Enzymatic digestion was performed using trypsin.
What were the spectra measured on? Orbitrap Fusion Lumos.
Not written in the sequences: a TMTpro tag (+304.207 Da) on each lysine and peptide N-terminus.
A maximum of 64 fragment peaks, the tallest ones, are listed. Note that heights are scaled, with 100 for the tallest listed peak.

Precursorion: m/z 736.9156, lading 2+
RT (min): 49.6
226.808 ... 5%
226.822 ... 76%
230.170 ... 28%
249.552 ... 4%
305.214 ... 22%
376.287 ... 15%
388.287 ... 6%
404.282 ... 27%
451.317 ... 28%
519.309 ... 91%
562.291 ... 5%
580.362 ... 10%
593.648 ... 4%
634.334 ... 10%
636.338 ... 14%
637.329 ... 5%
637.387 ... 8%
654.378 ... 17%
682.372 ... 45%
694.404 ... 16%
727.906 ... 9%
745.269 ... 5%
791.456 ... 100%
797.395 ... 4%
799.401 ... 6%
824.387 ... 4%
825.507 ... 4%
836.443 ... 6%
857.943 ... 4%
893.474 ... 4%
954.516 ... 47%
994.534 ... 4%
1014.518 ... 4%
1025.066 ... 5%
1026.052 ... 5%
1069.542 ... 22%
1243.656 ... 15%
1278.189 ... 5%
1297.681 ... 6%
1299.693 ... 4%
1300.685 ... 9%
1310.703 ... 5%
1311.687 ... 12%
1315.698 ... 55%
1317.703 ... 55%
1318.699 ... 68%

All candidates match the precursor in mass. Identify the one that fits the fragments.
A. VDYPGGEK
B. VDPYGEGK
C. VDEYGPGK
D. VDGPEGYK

The answer is A.

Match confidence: 0.99
Peak assignments: tag ion 305.214 | a1+ 376.287 | b1+ 404.282 | y1+ 451.317 | b2+ 519.309 | y2+ 580.362 | y3+ 637.387 | a3+ 654.378 | b3+ 682.372 | y4+ 694.404 | parent-H2O++ 727.906 | y5+ 791.456 | b5+ 836.443 | b6+ 893.474 | y6+ 954.516 | y7+ 1069.542